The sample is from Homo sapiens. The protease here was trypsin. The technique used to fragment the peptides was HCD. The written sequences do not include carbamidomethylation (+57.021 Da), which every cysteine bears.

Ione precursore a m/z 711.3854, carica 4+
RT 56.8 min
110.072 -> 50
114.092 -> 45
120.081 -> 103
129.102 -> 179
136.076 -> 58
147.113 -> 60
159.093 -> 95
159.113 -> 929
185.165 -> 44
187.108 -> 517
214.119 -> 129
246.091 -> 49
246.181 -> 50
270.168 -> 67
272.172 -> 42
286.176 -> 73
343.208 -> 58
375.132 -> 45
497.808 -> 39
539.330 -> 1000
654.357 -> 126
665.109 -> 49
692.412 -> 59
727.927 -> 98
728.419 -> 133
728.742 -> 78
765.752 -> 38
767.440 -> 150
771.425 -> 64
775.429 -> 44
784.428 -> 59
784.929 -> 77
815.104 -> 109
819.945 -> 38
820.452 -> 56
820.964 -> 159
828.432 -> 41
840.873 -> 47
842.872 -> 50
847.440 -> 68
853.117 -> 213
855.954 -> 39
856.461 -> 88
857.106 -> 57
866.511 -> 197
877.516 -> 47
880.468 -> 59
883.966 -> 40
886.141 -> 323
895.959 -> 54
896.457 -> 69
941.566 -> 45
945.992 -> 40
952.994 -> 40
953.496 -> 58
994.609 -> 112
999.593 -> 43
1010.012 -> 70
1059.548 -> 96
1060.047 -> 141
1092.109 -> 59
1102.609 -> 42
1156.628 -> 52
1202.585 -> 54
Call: SVVNMEWDKIWAFNKKVIDPVAPR 99%
Mods: none | Chemical formula: C132H204N34O34S | Theoretical neutral mass: 2841.5000 Da | Precursor mass error: +4.4 ppm | Matched intensity: 69% | Protein match: Bifunctional glutamate/proline--tRNA ligase (EPRS1, P07814) | Protein positions: 483-506 | Residues the ladder does not order: S1-V2, W7-K9, F13-K15, P20-V21, P23-R24
Marked peaks:
| m/z | ion |
|---|---|
| 120.081 | Imm-F |
| 159.093 | Imm-W |
| 159.113 | a2 |
| 187.108 | b2 |
| 214.119 | int VN |
| 246.091 | int NM |
| 270.168 | y5^2 |
| 272.172 | y2 |
| 286.176 | b3 |
| 343.208 | y3 |
| 375.132 | int NME |
| 497.808 | y9^2 |
| 539.330 | y5 |
| 654.357 | y6 |
| 692.412 | y12^2 |
| 727.927 | y13^2 |
| 767.440 | y7 |
| 771.425 | y19^3 |
| 815.104 | y20^3 |
| 820.964 | y14^2 |
| 853.117 | y21^3 |
| 866.511 | y8 |
| 877.516 | y15^2 |
| 886.141 | y22^3 |
| 994.609 | y9 |
| 1092.109 | y18^2 |
| 1156.628 | y19^2 |
| 1202.585 | b10 |